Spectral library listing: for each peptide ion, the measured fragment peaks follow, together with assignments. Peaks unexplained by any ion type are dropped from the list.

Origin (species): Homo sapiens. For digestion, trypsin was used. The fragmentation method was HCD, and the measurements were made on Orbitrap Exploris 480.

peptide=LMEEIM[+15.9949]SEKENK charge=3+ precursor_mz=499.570
1) 129.102 -> 71 "y1-H2O+"
2) 130.087 -> 22 "y1-NH3+"
3) 147.113 -> 27 "y1+"
4) 217.137 -> 100 "a2+"
5) 245.132 -> 13 "b2+"
6) 261.156 -> 32 "y2+"
7) 372.184 -> 21 "y3-H2O+"
8) 390.133 -> 23 "MEE internal"
9) 390.197 -> 13 "y3+"
10) 441.205 -> 13 "y7++"
11) 478.239 -> 8 "p-CH4SO+++"
12) 497.748 -> 20 "y8++"
13) 518.292 -> 29 "y4+"
14) 519.213 -> 11 "EEIM[+15.9949] internal"
15) 553.262 -> 11 "y9-H2O++"
16) 562.266 -> 12 "y9++"
17) 594.791 -> 12 "y10-CH4SO++"
18) 617.784 -> 20 "y10-H2O++"
19) 626.793 -> 16 "y10++"
20) 647.341 -> 12 "y5+"
21) 660.309 -> 8 "y11-CH4SO++"
22) 692.302 -> 18 "y11++"
23) 699.337 -> 11 "b6-CH4SO+"
24) 717.347 -> 14 "y6-NH3+"
25) 734.367 -> 75 "y6+"
26) 817.398 -> 35 "y7-CH4SO+"
27) 881.394 -> 35 "y7+"
28) 930.494 -> 10 "y8-CH4SO+"
29) 994.476 -> 12 "y8+"
30) 1059.525 -> 9 "y9-CH4SO+"
31) 1123.517 -> 8 "y9+"
Estimated confidence: confident, 98%

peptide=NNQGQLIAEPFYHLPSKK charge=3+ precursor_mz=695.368
1) 120.081 -> 41 "immonium F"
2) 129.102 -> 100 "y1-H2O+"
3) 130.086 -> 25 "y1-NH3+"
4) 136.075 -> 56 "immonium Y"
5) 147.113 -> 44 "y1+"
6) 212.067 -> 29 "b2-NH3+"
7) 229.093 -> 36 "b2+"
8) 299.172 -> 28 "GQL internal"
9) 313.187 -> 15 "PSK internal"
10) 340.123 -> 21 "b3-NH3+"
11) 357.151 -> 18 "b3+"
12) 397.147 -> 16 "b4-NH3+"
13) 459.291 -> 68 "y4+"
14) 558.815 -> 78 "y9++"
15) 572.383 -> 20 "y5+"
16) 614.329 -> 24 "y10-H2O++"
17) 658.338 -> 26 "PFYHL internal"
18) 658.859 -> 20 "y11++"
19) 709.440 -> 21 "y6+"
20) 715.400 -> 19 "y12++"
21) 872.503 -> 20 "y7+"
22) 1116.618 -> 87 "y9+"
23) 1245.653 -> 18 "y10+"
24) 1316.700 -> 46 "y11+"
Estimated confidence: confident, 99%